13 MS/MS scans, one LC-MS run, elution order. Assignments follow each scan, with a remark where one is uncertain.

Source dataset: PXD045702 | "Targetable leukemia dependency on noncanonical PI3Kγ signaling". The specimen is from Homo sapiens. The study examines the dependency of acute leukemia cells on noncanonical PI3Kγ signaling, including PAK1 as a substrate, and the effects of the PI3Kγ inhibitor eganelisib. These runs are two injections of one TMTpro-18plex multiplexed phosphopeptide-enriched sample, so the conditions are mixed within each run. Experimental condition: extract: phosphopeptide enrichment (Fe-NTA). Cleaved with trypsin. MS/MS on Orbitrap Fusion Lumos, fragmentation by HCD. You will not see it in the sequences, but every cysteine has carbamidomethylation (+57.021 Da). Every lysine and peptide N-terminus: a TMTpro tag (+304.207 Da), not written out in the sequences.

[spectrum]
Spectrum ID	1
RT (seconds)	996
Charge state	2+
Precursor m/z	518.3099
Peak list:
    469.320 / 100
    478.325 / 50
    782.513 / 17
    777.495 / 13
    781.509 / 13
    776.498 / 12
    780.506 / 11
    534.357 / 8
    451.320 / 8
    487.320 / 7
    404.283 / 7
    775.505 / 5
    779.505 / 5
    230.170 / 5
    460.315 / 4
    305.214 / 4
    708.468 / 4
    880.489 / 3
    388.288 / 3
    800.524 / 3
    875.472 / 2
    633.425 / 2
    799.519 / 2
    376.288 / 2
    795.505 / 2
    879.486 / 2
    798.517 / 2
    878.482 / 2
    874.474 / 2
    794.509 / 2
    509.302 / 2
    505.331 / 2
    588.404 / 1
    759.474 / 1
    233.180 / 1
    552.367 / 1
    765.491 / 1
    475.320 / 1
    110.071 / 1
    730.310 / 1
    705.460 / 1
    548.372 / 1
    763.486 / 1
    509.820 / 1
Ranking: no reliable match

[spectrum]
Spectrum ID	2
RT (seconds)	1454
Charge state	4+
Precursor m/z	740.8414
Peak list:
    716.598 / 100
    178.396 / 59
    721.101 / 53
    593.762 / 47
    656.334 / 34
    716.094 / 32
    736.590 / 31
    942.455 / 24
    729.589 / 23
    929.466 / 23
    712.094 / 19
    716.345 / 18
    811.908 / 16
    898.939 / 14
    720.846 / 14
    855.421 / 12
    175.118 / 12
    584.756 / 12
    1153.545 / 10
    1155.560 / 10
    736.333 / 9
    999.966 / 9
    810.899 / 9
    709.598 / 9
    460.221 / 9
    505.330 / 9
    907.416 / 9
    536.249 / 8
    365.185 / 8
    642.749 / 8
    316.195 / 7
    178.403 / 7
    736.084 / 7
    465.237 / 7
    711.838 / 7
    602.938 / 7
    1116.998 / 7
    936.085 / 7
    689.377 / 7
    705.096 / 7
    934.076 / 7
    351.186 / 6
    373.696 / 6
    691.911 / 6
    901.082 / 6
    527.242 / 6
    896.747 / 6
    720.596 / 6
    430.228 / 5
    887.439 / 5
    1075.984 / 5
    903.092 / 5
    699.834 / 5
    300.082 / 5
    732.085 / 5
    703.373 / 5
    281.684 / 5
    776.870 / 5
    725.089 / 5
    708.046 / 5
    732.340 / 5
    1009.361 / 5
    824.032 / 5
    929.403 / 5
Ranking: no reliable match

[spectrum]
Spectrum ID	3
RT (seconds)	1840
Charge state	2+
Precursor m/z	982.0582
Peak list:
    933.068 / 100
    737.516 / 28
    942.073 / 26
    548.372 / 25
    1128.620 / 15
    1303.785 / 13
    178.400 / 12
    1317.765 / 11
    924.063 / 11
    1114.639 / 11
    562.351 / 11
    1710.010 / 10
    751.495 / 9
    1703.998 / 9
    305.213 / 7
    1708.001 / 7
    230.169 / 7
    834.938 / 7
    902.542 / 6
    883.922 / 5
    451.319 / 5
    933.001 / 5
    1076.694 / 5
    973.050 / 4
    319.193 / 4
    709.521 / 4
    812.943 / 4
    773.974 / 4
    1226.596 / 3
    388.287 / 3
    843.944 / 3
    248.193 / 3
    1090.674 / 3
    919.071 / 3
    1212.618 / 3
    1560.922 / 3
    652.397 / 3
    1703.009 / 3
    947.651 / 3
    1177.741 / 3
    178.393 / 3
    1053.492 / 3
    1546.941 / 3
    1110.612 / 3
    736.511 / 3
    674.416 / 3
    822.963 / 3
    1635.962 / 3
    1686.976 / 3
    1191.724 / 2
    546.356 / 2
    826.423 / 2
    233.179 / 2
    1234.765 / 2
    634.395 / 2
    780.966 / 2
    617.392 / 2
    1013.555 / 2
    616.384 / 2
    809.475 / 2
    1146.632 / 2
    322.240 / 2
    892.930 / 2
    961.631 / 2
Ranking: no peptide assigned

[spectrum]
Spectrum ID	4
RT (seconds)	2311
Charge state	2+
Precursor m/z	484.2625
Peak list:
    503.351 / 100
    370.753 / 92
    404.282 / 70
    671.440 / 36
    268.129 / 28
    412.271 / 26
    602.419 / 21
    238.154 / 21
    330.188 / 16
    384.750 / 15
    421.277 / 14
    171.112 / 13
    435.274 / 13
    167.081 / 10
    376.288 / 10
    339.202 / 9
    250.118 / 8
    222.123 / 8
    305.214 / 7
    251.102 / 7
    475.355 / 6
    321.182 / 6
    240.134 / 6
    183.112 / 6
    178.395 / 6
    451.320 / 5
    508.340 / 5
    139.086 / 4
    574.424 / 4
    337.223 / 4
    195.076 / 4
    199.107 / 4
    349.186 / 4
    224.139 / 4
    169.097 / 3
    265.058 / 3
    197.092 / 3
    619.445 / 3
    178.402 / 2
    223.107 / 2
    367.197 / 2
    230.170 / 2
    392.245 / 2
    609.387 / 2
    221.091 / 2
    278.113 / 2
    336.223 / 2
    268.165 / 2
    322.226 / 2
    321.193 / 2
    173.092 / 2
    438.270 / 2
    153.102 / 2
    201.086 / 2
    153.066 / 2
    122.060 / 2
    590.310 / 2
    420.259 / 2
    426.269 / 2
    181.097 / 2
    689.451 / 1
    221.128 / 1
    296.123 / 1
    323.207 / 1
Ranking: no reliable match

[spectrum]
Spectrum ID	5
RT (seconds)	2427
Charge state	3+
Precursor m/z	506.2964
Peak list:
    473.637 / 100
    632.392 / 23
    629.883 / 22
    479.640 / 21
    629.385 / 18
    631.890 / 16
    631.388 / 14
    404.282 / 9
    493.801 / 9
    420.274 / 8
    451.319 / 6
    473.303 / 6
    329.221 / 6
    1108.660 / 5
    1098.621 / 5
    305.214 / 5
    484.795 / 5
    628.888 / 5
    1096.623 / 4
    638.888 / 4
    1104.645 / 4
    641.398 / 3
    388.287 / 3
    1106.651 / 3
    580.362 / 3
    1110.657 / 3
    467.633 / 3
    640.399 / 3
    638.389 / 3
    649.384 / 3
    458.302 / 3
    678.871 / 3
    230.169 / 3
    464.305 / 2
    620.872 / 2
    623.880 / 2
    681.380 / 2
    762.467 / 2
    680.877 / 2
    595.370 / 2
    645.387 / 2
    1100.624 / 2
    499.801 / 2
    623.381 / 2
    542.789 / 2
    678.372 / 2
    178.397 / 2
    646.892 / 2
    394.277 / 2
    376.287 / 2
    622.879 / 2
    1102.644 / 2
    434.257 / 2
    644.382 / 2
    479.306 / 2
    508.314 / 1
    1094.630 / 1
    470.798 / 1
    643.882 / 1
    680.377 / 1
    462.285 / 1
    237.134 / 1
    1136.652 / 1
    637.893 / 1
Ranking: no peptide assigned

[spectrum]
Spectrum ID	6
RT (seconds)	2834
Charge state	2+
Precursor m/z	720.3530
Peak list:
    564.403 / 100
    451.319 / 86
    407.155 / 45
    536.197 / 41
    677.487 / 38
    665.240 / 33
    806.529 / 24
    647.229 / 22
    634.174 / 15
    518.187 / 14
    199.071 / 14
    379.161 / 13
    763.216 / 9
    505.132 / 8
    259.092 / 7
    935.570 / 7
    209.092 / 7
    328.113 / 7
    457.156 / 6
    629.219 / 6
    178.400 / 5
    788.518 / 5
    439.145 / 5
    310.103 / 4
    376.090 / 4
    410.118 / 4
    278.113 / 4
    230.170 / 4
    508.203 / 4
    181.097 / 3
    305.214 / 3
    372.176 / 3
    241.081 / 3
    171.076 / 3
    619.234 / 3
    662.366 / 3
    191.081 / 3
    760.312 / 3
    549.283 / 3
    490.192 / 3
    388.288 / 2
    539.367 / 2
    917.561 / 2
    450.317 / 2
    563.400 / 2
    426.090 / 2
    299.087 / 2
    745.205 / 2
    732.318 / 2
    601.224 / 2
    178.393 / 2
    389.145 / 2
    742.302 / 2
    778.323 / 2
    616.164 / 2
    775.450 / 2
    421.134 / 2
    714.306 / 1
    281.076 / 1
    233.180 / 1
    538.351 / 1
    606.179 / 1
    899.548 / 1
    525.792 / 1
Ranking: none found

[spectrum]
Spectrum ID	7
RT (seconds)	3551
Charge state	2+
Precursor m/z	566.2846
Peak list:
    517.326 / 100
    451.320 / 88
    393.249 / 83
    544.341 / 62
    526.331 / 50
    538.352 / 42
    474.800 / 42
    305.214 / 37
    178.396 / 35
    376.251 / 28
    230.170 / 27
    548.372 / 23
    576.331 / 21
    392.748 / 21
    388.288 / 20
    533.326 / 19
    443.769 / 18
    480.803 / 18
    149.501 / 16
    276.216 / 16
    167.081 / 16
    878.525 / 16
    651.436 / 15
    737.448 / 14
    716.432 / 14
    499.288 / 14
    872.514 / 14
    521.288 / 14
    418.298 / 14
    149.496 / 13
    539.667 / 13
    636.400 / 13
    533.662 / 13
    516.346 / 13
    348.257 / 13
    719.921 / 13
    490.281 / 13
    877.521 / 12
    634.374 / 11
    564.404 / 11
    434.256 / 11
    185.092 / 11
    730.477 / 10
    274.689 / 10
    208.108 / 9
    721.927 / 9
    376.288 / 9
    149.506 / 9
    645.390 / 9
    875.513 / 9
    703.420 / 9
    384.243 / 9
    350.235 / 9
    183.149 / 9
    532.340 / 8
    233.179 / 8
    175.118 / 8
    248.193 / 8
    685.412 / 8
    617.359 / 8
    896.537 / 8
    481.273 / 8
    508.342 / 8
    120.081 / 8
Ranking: none found

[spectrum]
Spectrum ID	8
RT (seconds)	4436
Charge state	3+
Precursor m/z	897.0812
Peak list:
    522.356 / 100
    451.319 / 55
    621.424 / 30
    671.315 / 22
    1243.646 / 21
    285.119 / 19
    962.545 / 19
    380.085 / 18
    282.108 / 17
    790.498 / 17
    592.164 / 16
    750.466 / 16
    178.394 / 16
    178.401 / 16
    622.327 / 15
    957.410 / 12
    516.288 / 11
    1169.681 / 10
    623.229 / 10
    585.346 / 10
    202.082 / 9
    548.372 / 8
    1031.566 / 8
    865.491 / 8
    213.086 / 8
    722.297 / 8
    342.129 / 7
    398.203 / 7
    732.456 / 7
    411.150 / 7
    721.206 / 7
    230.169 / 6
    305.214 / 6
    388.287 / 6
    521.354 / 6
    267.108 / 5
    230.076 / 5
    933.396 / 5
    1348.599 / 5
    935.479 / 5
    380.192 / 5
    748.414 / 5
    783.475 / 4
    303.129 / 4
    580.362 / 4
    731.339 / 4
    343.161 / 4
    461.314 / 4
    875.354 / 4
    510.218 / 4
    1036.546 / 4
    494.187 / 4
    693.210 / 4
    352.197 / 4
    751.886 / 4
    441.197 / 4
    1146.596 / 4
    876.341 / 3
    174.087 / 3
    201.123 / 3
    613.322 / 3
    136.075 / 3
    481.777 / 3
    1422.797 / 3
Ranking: not identified

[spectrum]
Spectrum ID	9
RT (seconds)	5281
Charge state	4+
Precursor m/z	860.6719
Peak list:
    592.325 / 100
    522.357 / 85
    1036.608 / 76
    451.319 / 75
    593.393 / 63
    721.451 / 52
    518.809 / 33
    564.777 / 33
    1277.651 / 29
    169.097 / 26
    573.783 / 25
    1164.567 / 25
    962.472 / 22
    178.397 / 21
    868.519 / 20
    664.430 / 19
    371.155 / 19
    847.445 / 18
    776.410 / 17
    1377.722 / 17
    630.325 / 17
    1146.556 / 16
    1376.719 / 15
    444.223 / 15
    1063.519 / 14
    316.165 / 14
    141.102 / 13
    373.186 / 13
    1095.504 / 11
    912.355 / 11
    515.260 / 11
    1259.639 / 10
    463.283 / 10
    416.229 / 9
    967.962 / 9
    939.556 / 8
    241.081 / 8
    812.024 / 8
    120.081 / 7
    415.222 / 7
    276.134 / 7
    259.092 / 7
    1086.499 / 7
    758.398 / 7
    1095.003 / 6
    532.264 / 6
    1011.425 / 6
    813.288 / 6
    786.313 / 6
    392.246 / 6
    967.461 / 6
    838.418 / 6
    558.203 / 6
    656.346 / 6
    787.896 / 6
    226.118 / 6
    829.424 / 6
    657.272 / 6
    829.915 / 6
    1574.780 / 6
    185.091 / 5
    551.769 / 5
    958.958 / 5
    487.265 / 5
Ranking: none found

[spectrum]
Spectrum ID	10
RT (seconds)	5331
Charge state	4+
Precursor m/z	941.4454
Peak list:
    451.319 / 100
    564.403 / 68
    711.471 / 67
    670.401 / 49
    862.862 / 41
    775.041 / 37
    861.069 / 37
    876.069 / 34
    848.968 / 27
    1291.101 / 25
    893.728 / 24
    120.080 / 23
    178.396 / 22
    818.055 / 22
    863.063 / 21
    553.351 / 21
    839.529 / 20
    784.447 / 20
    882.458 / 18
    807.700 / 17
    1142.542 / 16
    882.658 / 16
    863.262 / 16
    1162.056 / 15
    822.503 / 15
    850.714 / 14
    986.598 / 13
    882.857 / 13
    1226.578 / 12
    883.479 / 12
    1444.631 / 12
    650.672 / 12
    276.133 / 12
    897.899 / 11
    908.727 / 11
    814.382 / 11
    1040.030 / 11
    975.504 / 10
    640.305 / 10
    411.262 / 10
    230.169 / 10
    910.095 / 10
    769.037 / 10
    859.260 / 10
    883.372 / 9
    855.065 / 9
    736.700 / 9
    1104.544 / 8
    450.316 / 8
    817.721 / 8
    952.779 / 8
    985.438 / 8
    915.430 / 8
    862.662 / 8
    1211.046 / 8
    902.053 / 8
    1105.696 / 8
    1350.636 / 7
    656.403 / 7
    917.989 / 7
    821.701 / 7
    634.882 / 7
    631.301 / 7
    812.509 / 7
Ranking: no peptide assigned

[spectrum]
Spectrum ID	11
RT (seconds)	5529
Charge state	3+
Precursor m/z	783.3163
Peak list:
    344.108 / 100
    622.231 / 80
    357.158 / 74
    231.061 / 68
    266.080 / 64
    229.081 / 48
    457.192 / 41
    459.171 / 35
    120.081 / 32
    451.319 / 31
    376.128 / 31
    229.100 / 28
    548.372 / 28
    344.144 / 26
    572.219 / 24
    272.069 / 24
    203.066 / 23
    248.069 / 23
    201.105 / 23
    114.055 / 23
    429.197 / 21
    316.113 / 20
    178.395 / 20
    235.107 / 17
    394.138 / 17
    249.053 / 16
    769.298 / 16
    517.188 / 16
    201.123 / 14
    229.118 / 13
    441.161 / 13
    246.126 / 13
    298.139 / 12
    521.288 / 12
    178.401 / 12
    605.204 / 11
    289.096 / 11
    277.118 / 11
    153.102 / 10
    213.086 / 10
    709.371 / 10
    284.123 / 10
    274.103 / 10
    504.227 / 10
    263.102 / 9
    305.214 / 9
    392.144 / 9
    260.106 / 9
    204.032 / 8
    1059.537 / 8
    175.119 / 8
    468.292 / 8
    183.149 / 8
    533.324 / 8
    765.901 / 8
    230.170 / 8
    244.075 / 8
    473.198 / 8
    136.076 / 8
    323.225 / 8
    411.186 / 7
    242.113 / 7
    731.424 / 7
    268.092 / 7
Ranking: no peptide assigned

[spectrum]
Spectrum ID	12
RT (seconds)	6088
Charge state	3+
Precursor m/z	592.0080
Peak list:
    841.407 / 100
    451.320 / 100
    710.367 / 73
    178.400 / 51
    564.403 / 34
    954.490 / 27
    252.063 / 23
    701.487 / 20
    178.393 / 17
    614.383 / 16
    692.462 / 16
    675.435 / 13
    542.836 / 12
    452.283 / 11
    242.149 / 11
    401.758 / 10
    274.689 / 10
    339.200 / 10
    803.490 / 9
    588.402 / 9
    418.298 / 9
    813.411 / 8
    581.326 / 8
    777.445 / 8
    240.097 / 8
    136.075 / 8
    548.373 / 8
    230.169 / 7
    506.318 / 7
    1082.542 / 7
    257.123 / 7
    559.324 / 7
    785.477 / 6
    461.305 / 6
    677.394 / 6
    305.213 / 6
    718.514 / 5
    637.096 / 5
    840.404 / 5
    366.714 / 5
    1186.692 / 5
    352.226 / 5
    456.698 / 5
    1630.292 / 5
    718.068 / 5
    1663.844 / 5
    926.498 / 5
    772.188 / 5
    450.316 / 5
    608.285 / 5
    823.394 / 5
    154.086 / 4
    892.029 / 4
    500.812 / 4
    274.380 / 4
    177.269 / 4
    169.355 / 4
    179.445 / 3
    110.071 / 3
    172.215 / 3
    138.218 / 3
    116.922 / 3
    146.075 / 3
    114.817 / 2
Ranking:
* FEEMIQQIK (99%)
Mods: only the fixed ones | Monoisotopic mass: 1772.9992 Da | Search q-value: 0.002
Ions assigned: int IQ 242.149, int QQ 257.123, whole tag 305.213, y1 451.320, b1 452.283, y2 564.403, b2 581.326, y3-NH3 675.435, y3 692.462, b3 710.367, y4-NH3 803.490, a4 813.411, b4-H2O 823.394, b4 841.407, a5 926.498, b5 954.490, b6 1082.542

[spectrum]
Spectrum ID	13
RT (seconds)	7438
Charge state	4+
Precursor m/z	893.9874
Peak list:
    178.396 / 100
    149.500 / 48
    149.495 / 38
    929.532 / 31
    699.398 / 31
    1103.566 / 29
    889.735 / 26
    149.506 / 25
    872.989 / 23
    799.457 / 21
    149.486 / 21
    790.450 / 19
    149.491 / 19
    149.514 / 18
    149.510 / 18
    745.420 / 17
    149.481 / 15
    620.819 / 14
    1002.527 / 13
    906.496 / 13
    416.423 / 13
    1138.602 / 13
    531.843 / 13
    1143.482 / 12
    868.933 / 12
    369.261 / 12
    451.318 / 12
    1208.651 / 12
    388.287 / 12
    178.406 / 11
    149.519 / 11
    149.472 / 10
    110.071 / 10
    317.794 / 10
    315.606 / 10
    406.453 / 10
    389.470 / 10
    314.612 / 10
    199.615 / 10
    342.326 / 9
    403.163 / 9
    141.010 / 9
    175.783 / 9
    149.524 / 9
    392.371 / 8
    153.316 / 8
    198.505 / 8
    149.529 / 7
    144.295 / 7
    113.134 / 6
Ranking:
* KPVEGYDISFLITNFHTEQMYK (99%)
Mods: only the fixed ones | Monoisotopic mass: 3571.9207 Da | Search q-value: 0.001
Ions assigned: Imm-H 110.071, b1²⁺ 369.261, y1 451.318, b4²⁺ 531.843, y7²⁺ 620.819, b7²⁺ 699.398, y3 745.420, b9-H2O²⁺ 790.450, b9²⁺ 799.457, b10²⁺ 872.989, precursor-NH3⁴⁺ 889.735, b11²⁺ 929.532, y5 1002.527, y6 1103.566